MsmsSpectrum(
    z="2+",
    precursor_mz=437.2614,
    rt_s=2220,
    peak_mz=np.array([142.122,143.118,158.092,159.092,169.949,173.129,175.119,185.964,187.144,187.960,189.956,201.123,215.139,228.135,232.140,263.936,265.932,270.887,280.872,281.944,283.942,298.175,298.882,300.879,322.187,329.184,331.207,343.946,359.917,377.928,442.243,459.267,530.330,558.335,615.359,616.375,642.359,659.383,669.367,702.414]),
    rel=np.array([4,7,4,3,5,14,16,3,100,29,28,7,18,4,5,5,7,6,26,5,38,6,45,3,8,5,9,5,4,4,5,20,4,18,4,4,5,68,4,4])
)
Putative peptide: TLTVQVGR (near certain)
Protein match: protein-tyrosine-phosphatase (PTSG_13149, F2USN3)
Neutral mass: 872.508 Da
Identified fragments:
  175.119 y1
  232.140 y2
  331.207 y3
  459.267 y4
  558.335 y5
  659.383 y6
  215.139 b2
  158.092 y1-NH3
  442.243 y4-NH3
  642.359 y6-NH3
  298.175 b3-H2O
  187.144 a2
  173.129 int. TV-CO
  201.123 int. TV
  228.135 int. VQ
  329.184 int. TVQ

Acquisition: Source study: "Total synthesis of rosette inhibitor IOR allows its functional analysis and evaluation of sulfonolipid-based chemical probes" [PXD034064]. Protein cleavage by trypsin.